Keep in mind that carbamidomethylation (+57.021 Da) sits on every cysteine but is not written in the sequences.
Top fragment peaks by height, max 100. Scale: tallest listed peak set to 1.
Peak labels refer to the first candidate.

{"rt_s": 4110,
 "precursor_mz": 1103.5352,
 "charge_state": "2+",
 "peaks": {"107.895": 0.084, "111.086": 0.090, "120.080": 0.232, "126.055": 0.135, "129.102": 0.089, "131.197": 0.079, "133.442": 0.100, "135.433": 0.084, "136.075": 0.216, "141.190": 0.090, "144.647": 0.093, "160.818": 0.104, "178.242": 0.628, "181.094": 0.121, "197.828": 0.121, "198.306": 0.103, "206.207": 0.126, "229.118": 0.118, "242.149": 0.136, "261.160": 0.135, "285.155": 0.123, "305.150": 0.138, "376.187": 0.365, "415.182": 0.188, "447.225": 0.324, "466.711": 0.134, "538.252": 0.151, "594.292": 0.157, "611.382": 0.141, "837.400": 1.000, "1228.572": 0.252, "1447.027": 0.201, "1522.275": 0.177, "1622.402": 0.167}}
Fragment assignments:
  538.252 y4
  837.400 y7
  1228.572 y10
  229.118 b2
  376.187 b3
  447.225 b4
  594.292 b5
  129.102 y1-H2O
  261.160 LF internal
  415.182 PTTD internal
  120.080 imm(F)
  136.075 imm(Y)
Top candidate: DLFAFLEAAYEVPTTDFEK (90%)
Modifications: none
Molecular formula: C104H148N20O33
Monoisotopic mass: 2205.0518 Da
Share of listed intensity explained: 50%
Cleavages seen: 7 of 18
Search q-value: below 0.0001

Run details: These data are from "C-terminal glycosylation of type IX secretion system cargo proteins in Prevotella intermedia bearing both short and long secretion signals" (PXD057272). The sample derives from Prevotella intermedia ATCC 25611 = DSM 20706. The sample: strain: ATCC 25611; medium: brain-heart infusion and tryptic soy broth with hemin, vitamin K and cysteine; time: 24 h growth. The protease here was trypsin. Data acquired on Orbitrap Fusion Lumos.